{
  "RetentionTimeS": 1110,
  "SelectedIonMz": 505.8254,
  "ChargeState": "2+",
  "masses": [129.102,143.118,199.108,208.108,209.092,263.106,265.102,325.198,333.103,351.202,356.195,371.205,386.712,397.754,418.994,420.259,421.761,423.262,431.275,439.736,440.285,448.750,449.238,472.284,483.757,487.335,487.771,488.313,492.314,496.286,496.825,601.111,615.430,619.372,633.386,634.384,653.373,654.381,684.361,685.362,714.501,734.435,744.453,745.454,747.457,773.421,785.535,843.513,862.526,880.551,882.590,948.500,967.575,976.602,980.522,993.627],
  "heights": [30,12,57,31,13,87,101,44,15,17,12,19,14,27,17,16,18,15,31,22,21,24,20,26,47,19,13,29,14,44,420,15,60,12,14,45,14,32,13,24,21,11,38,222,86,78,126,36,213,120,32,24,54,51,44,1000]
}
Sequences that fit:
* QPAVKRAKL	0.99
Elemental formula: C45H83N15O11 | Monoisotopic mass: 1009.6396 Da | Precursor error: -3.4 ppm | Matched intensity: 27% | Bonds covered: 5 of 8 | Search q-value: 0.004 | Protein: General transcription factor IIH subunit 1 (GTF2H1, P32780) | Precursor neutral mass: 1009.636 Da | Order not fixed by the main ion series: R6-L9
Peak annotations: 208.108 -> b2-H2O+; 209.092 -> b2-NH3+; 431.275 -> b8-H2O++; 487.335 -> y4+; 496.825 -> prec-H2O++; 615.430 -> y5+; 714.501 -> y6+; 734.435 -> b7-NH3+; 785.535 -> y7+; 862.526 -> b8-NH3+; 882.590 -> y8+

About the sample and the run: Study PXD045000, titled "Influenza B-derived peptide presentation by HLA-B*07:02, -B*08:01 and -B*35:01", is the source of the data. This one is from Homo sapiens. The peptides were measured without protease digestion. Instrument of acquisition: Q Exactive.